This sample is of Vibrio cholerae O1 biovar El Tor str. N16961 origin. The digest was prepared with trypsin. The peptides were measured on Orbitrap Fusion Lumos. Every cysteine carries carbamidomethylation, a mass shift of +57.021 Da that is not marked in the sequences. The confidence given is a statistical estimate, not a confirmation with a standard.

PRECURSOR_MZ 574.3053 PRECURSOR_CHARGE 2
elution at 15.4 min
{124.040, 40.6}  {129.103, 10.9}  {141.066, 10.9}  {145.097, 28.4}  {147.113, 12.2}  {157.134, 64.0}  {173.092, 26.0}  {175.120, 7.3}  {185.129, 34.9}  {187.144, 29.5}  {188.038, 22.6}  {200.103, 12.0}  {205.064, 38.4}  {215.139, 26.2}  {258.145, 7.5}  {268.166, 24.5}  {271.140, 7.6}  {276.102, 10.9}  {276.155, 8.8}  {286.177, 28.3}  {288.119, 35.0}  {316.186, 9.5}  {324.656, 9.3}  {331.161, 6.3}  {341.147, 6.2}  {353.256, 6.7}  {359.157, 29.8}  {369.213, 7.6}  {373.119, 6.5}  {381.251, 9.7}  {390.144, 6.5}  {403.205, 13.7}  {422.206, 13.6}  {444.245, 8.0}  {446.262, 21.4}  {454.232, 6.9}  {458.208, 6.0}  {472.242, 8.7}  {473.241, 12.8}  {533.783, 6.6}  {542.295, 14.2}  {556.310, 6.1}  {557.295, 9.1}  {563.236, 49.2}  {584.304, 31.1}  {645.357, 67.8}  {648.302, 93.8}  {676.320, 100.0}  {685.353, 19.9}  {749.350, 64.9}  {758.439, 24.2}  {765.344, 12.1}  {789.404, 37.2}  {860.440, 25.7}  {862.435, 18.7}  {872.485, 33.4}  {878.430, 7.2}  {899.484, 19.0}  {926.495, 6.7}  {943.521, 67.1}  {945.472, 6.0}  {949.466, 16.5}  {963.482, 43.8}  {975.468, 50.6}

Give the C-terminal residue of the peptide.
K (lysine).

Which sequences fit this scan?
AITLTPEM[+15.9949]QK (almost certain)

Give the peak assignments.
648.30 is y5; 749.35 is y6; 157.13 is a2; 963.48 is y8; 185.13 is b2; 584.30 is y5-CH4SO; 286.18 is b3; 268.17 is b3-H2O; 685.35 is y6-CH4SO; 899.48 is y8-CH4SO; 862.44 is y7; 422.21 is y3; 473.24 is y8-H2O++; 147.11 is y1; 129.10 is y1-H2O; 381.25 is b4-H2O; 316.19 is int TLT; 324.66 is y5++; 258.15 is y2-NH3; 945.47 is y8-H2O
Probably co-isolated: GM[+15.9949]ANIAQGLEK (2+, m/z 574.29): 205.06 is b2; 276.10 is b3; 276.16 is y2; 390.14 is b4; 446.26 is y4; 645.36 is y6; 758.44 is y7; 872.49 is y8; 943.52 is y9